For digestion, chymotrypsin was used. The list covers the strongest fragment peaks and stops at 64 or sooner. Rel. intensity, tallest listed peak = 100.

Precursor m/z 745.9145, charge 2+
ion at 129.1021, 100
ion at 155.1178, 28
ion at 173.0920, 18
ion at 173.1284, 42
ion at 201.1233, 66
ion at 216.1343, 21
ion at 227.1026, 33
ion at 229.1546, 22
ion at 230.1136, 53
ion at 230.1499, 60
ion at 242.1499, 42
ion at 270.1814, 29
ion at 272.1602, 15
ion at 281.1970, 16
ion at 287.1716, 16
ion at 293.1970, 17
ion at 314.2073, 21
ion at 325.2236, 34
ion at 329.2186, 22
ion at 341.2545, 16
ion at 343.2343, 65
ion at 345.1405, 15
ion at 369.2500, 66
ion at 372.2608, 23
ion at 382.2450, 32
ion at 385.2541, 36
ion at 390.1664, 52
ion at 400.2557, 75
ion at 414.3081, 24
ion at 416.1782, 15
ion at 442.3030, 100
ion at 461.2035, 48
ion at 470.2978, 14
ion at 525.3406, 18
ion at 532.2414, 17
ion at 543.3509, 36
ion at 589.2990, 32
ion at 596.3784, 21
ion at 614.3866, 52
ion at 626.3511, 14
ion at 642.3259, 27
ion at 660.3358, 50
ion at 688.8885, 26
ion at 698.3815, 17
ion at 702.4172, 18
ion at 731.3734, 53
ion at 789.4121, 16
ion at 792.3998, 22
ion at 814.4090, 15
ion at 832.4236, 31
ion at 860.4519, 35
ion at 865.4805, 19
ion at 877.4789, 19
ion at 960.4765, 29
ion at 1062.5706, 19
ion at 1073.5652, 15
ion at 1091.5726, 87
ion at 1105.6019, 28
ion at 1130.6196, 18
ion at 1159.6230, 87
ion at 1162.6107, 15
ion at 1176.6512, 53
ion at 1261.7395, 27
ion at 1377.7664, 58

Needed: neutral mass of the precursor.
1489.814 Da, where the mass equals 2 times (m/z − 1.00728).

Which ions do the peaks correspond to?
y7 at 702.4172, y8 +Y at 865.4805, y10 +PE at 1091.5726, y11 +A at 1162.6107, b2 +KS at 216.1343, b3 +L at 329.2186, b4 +A at 400.2557, b6 +PE at 626.3511, b7 +Y at 789.4121, b8 +A at 860.4519, b11 +KAA at 1130.6196, y2-H2O at 242.1499, y10-H2O at 1073.5652, b4-H2O at 382.2450, a4 at 372.2608

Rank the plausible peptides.
KSLAPEYAKAATQL
Match probability: 0.99

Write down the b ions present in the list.
b2, b3, b4, b6, b7, b8 and b11.